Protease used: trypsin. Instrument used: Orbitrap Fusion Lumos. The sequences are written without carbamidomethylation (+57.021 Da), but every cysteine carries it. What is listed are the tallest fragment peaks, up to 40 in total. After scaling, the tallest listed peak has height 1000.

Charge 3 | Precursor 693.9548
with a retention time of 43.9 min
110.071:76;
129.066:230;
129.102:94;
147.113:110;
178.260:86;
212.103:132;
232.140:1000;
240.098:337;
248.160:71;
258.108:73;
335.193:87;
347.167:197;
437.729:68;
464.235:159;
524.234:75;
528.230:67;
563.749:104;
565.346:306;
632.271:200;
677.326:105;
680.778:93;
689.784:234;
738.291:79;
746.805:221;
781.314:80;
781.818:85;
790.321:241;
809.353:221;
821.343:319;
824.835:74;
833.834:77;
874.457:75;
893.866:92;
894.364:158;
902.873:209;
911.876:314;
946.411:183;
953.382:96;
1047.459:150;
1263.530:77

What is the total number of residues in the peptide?
Peptide length = 18 residues.

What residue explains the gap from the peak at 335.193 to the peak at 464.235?
Subtraction gives 129.042, which matches the residue mass of glutamate (E) (129.043).

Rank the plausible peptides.
REQSSNDSETHTEDESTK (90%)

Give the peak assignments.
110.071 (imm H), 129.102 (y1-H2O), 147.113 (y1), 240.098 (internal-EQ-H2O), 248.160 (y2), 258.108 (internal-EQ), 335.193 (y3), 464.235 (y4), 524.234 (y9++), 632.271 (y11++), 680.778 (y12-H2O++), 689.784 (y12++), 738.291 (y13-NH3++), 746.805 (y13++), 781.314 (y14-H2O++), 781.818 (y14-H2O++ isotope), 790.321 (y14++), 809.353 (y7), 824.835 (y15-H2O++), 833.834 (y15++), 946.411 (y8), 953.382 (y17-H2O++), 1047.459 (y9), 1263.530 (y11)

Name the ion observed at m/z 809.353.
m/z: 809.353 | Ion: y7 | Description: the last 7 residues (TEDESTK), charge 1+

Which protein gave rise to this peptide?
Condensin complex subunit 2 (BRN1, P38170), residues 671 to 688.